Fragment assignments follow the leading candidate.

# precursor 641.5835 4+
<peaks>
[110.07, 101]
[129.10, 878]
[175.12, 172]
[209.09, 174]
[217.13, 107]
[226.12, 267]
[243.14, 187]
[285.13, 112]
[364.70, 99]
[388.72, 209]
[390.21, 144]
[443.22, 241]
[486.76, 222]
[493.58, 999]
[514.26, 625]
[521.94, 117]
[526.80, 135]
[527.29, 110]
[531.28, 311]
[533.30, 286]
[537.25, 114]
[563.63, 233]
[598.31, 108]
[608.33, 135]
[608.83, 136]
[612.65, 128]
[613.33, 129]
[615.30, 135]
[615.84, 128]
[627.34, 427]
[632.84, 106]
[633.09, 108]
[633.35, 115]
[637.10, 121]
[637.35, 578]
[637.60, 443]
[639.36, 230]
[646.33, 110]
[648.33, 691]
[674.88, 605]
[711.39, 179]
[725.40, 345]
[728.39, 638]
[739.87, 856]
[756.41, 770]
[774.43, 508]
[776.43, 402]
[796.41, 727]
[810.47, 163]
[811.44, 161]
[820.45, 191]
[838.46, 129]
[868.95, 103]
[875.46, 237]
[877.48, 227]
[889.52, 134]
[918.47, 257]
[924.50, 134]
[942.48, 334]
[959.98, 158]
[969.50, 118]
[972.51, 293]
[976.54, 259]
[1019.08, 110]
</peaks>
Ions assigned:
175.12	y1 +R
443.22	y3 +MH
514.26	y4 +A
627.34	y5 +L
875.46	y7 +FT
972.51	y8 +P
486.76	y8 2+
615.30	b6
728.39	b7 +I
364.70	b7 2+
942.48	b9 +VD
739.87	b13 2+
493.58	b13 3+
796.41	b14 2+ +I
531.28	b14 3+
563.63	b15 3+ +P
918.47	b16 2+ +F
612.65	b16 3+
646.33	b17 3+ +T
959.98	b17-H2O 2+
110.07	imm(H)
Leading candidate: RWTGGGIVDHRQDIPFTLAMHR (almost certain, 99%)
PTMs: none; Molecular formula: C113H175N37O30S; Share of listed intensity explained: 41%; Bonds covered: 11 of 21; Measured neutral mass: 2562.305 Da; Stretches of unproven order: R1-G6, V8-D9, H10-D13, M20-H21
Another precursor seems to contribute: NKFHALVNKYASTLSIKDSLSAR (4+), giving b2 243.14, b3 390.21, y5 533.30, b5 598.31, y6 648.33, b6 711.39, y7 776.43, b7 810.47, y8 889.52, b8 924.50, y9 976.54

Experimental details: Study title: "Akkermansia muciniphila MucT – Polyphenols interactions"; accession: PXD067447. The biological material was derived from Akkermansia muciniphila ATCC BAA-835. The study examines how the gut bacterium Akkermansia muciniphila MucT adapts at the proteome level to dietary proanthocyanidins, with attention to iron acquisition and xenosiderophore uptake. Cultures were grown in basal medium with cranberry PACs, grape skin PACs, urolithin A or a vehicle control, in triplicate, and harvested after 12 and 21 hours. The digestion used trypsin. Which instrument and fragmentation? Orbitrap Exploris 480 and HCD.